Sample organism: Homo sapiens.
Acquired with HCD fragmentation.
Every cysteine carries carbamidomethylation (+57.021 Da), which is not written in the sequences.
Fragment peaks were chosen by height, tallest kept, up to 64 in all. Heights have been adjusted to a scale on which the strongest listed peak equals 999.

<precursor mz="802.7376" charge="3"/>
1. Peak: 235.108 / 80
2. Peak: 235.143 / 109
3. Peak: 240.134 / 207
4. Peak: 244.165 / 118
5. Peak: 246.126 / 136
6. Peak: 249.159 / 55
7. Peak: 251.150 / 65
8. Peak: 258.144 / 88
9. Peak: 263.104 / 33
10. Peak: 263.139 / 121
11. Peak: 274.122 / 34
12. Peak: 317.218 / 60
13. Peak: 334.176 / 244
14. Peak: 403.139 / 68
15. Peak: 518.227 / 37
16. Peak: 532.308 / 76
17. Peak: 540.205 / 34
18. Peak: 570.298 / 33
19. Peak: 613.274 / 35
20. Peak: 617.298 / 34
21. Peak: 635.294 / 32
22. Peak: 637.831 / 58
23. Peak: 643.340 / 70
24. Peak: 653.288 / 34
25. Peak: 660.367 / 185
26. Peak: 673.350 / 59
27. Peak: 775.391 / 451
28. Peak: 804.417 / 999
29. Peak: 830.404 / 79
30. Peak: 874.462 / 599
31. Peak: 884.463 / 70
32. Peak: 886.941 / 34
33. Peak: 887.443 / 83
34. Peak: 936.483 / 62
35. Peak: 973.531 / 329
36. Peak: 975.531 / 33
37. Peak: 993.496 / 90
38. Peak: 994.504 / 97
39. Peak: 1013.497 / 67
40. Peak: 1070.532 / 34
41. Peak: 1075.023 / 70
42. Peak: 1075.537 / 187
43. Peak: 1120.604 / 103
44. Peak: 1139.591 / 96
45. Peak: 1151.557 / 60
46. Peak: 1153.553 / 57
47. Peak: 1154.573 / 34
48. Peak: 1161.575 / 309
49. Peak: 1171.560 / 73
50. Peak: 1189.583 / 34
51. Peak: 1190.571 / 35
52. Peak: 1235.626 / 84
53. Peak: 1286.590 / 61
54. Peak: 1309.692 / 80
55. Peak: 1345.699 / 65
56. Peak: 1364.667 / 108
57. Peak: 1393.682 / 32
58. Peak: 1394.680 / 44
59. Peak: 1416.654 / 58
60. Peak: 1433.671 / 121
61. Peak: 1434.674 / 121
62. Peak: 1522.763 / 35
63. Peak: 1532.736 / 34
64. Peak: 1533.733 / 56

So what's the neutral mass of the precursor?
With 1.00728 as the proton mass, (m/z − 1.00728) × 3 = 2405.191 Da.

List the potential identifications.
GSLYNVLHEGTN(deam)FVVDQSQAVK
P(correct): 99%
Also possible: none close

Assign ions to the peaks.
317.218 y3, 532.308 y5, 660.367 y6, 775.391 y7, 874.462 y8, 973.531 y9, 1120.604 y10, 1235.626 y11, 1393.682 y13, 1522.763 y14, 830.404 y15 2+, 886.941 y16 2+, 936.483 y17 2+, 993.496 y18 2+, 1075.023 y19 2+, 258.144 b3, 884.463 b8, 1013.497 b9, 1070.532 b10, 1171.560 b11, 1286.590 b12, 1433.671 b13, 1532.736 b14, 643.340 y6-NH3, 240.134 b3-H2O, 518.227 b5-NH3, 617.298 b6-NH3, 1153.553 b11-H2O, 635.294 b12-NH3 2+, 1416.654 b13-NH3, 235.108 N(deam)F-CO internal, 251.150 LH internal, 263.104 N(deam)F internal, 1394.680 y13 13C, 1434.674 b13 13C, 1533.733 b14 13C

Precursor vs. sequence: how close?
Calculated m/z: 802.7360; error: +1.9 ppm.